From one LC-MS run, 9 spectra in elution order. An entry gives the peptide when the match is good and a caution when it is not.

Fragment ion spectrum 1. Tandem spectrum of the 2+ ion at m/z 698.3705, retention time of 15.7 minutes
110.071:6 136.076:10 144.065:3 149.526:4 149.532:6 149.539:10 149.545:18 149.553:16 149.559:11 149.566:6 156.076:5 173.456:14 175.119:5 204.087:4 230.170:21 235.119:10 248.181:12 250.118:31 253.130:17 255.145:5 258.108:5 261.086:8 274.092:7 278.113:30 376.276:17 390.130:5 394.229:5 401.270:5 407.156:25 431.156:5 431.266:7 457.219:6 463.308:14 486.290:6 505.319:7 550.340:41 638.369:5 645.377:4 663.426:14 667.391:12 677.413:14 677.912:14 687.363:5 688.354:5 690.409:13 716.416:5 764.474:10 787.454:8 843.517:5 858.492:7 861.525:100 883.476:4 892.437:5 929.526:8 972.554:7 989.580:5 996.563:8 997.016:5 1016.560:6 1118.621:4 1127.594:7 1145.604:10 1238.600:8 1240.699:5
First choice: NYEQPTISSK[TMT6plex]
Assignment confidence: high
Labelled peaks:
y1 376.276
y2 463.308
y3 550.340
y4 663.426
y5 764.474
y6 861.525
y6^2+ 431.266
y7 989.580
y8 1118.621
b2 278.113
b3 407.156
y6-H2O 843.517
y7-NH3 972.554
y7-H2O^2+ 486.290
b2-NH3 261.086
b3-NH3 390.130
a2 250.118
int(EQ) 258.108
immonium Y 136.076
cleaved tag 230.170

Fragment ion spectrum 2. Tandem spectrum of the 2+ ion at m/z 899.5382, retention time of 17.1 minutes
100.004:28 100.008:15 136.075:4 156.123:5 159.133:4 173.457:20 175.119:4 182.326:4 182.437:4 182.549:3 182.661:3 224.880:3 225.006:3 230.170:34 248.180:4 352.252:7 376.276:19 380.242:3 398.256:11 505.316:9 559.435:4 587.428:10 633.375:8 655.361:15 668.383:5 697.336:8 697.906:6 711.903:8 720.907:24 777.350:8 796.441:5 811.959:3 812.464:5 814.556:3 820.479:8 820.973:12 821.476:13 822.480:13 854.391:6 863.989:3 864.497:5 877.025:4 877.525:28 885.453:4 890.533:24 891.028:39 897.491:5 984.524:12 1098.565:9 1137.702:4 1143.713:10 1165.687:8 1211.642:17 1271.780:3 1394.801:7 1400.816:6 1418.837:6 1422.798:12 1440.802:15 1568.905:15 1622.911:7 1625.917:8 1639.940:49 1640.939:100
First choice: [TMT6plex]-K[TMT6plex]LNVTEQEK[TMT6plex] with a sodium ion in place of a proton (+21.982 Da); the site is not settled
Assignment confidence: fairly high
Labelled peaks:
y1 376.276
y3 655.361
y5 885.453
y6 984.524
y7 1098.565
y8 1211.642
b1 587.428
b3 814.556
b6 1143.713
b7 1271.780
b8 1422.798
b8^2+ 711.903
a1 559.435
a8 1394.801
p-H2O^2+ 890.533
p-NH3^2+ 891.028
cleaved tag 230.170

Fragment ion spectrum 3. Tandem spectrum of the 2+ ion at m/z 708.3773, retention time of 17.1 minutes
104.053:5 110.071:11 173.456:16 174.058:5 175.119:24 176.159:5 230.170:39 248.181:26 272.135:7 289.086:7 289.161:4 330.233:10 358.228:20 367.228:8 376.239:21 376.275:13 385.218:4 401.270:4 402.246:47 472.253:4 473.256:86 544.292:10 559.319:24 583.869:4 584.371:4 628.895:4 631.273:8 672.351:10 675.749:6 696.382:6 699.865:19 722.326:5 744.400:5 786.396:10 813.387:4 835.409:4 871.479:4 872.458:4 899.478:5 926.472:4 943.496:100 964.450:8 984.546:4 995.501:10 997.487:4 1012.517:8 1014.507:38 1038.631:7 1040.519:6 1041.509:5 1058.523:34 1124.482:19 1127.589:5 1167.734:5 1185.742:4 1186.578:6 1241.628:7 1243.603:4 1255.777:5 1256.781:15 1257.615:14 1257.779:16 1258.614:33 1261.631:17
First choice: [TMT6plex]-QN[Deamidated]AQNLDLNR
Assignment confidence: high
Labelled peaks:
y1 175.119
y2 289.161
y3 402.246
y6 744.400
y7 872.458
y8 943.496
y8^2+ 472.253
y9 1058.523
b1 358.228
b2 473.256
b3 544.292
b4 672.351
b5 786.396
b6 899.478
b7 1014.507
b8 1127.589
b9 1241.628
y2-NH3 272.135
y3-NH3 385.218
y8-NH3 926.472
y9-H2O 1040.519
b7-NH3 997.487
a1 330.233
a6 871.479
p-NH3^2+ 699.865
cleaved tag 230.170

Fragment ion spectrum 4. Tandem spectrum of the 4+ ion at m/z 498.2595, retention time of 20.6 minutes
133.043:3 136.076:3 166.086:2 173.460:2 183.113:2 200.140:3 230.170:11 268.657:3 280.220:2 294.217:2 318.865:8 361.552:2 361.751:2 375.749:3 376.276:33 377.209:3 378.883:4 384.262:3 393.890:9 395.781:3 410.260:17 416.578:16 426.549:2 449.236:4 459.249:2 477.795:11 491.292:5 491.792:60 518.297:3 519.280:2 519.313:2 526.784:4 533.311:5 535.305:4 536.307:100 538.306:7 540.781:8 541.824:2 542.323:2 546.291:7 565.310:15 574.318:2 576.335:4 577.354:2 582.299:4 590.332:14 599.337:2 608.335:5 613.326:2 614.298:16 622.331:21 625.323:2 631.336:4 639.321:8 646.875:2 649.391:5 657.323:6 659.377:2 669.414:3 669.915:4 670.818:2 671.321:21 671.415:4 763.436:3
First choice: [TMT6plex]-K[TMT6plex]YS[Phospho]YM[Oxidation]NIC[Carbamidomethyl]K[TMT6plex]
Assignment confidence: high
Labelled peaks:
y1 376.276
y2 536.307
y2^2+ 268.657
y3 649.391
y4 763.436
b1^2+ 294.217
b2^2+ 375.749
b3^2+ 459.249
b4^2+ 540.781
b5^2+ 614.298
b6^2+ 671.321
y2-H2O 518.297
y2-NH3 519.280
b3-H3PO4^2+ 410.260
b4-H3PO4^2+ 491.792
b5-H3PO4^2+ 565.310
b6-H3PO4^2+ 622.331
immonium C(cam) 133.043
immonium Y 136.076
cleaved tag 230.170

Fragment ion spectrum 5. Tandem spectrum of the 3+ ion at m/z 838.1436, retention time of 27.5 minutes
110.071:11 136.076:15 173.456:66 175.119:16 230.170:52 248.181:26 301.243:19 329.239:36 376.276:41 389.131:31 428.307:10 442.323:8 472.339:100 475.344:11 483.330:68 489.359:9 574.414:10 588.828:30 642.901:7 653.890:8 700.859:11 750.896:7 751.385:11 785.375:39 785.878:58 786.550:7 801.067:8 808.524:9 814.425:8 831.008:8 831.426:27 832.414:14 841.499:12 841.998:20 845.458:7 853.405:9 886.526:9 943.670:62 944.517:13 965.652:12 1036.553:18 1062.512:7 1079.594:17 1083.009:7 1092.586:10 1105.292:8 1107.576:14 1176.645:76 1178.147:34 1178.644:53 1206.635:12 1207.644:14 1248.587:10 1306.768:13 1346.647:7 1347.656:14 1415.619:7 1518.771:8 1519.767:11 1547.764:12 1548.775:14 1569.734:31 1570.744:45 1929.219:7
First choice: [TMT6plex]-VLC[Carbamidomethyl]GGDIYVPEDPK[TMT6plex]LK[TMT6plex] + a sodium ion in place of a proton (+21.982 Da) (site open)
Assignment confidence: fairly high
Labelled peaks:
y1 376.276
y2 489.359
y4 943.670
y4^2+ 472.339
y7 1306.768
y7^2+ 653.890
y10^2+ 841.499
y15^2+ 1092.586
b1 329.239
b2 442.323
b6 831.426
b8 1107.576
b9 1206.635
b12 1569.734
a1 301.243
a9 1178.644
immonium Y 136.076
cleaved tag 230.170
y10^2+ isotope 841.998
b9 isotope 1207.644
b12 isotope 1570.744

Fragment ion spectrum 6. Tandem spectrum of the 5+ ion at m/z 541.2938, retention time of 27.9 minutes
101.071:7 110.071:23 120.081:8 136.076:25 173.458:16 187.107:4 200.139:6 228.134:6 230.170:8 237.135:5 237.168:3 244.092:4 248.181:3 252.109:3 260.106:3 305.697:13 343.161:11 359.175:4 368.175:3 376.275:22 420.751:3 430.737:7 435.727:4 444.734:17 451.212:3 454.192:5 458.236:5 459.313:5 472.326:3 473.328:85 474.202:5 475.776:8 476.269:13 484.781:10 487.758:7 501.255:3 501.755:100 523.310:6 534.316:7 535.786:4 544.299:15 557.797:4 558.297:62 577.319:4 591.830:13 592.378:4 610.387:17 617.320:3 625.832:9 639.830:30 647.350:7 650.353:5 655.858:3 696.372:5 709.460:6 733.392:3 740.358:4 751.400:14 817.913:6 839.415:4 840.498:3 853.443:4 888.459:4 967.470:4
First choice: [TMT6plex]-C[Carbamidomethyl]LFTHNIYLQDVQMVHPK[TMT6plex] at M+1
Assignment confidence: high
Labelled peaks:
y1 376.275
y2 473.328
y2^2+ 237.168
y3 610.387
y3^2+ 305.697
y4 709.460
y5 840.498
y5^2+ 420.751
y6^2+ 484.781
y7^2+ 534.316
y8^2+ 591.830
y9^2+ 655.858
b3 650.353
b4 751.400
b5 888.459
b5^2+ 444.734
b6^2+ 501.755
b7^2+ 558.297
b8^2+ 639.830
b9^2+ 696.372
b11^2+ 817.913
y3-H2O 592.378
y6-NH3^2+ 476.269
y9-NH3^2+ 647.350
b4-H2O 733.392
b5-H2O^2+ 435.727
int(NI-CO) 200.139
int(NI) 228.134
int(VH) 237.135
int(QD) 244.092
int(HN) 252.109
int(QM) 260.106
int(QDV) 343.161
int(VQM) 359.175
int(MVH) 368.175
int(DVQM) 474.202
immonium Q 101.071
immonium H 110.071
immonium F 120.081
immonium Y 136.076
cleaved tag 230.170

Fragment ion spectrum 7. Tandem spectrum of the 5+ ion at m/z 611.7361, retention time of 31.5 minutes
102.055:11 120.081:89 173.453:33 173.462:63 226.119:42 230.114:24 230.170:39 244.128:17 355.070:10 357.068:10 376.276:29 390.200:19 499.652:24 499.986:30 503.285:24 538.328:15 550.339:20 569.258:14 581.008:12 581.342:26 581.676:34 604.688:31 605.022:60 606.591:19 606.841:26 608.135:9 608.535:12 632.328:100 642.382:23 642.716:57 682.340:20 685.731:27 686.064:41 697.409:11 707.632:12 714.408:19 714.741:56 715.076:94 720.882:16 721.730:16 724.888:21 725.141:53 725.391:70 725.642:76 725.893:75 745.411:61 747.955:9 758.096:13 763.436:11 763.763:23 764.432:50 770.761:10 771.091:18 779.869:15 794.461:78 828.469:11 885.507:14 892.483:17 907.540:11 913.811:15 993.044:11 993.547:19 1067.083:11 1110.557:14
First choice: no confident match

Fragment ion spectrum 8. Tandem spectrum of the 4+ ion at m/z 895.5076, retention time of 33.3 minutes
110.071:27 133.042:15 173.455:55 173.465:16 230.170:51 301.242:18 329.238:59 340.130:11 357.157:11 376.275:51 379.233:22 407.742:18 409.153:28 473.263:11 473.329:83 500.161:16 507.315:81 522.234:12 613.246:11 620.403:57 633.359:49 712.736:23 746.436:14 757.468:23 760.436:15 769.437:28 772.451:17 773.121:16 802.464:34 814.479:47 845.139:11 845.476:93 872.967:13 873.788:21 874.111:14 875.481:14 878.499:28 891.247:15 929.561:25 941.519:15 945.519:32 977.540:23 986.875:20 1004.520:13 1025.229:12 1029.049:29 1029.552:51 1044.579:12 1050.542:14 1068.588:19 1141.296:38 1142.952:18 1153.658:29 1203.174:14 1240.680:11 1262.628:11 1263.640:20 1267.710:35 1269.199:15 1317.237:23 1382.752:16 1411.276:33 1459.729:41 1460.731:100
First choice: [TMT6plex]-MGLTK[TMT6plex]PLK[TMT6plex]EGDYDGLVEVMGHLMK[TMT6plex] at M+1
Assignment confidence: fairly high
Labelled peaks:
y1 376.275
y2 507.315
y3 620.403
y4 757.468
y4^2+ 379.233
y5 814.479
y5^2+ 407.742
y6 945.519
y6^2+ 473.263
y7 1044.579
b11^2+ 929.561
b13^2+ 1068.588
b13^3+ 712.736
b15^2+ 1153.658
b15^3+ 769.437
b16^2+ 1203.174
b16^3+ 802.464
b17^2+ 1267.710
b17^3+ 845.476
b18^2+ 1317.237
b18^3+ 878.499
b19^2+ 1382.752
b20^2+ 1411.276
b21^3+ 986.875
immonium H 110.071
cleaved tag 230.170

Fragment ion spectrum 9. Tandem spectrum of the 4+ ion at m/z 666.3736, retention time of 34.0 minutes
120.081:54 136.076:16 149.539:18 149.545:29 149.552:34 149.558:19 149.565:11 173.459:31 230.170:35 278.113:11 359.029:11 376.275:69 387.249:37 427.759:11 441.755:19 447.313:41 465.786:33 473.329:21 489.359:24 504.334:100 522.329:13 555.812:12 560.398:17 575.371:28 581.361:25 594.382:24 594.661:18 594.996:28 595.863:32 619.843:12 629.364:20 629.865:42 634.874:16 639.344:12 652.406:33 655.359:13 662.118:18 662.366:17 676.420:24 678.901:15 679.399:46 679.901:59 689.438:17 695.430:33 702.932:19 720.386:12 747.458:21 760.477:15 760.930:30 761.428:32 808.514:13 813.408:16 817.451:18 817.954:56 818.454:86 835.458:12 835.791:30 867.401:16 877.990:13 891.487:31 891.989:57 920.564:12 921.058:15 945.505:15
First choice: unidentified

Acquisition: Source organism: Homo sapiens. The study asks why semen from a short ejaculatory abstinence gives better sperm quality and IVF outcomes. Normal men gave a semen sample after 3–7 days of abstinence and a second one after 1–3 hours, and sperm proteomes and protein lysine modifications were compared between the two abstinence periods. Conditions of this sample: material: sperm from semen; clinical group: normal. The sample was digested using trypsin. The instrument was Orbitrap Fusion, and the fragmentation method was HCD.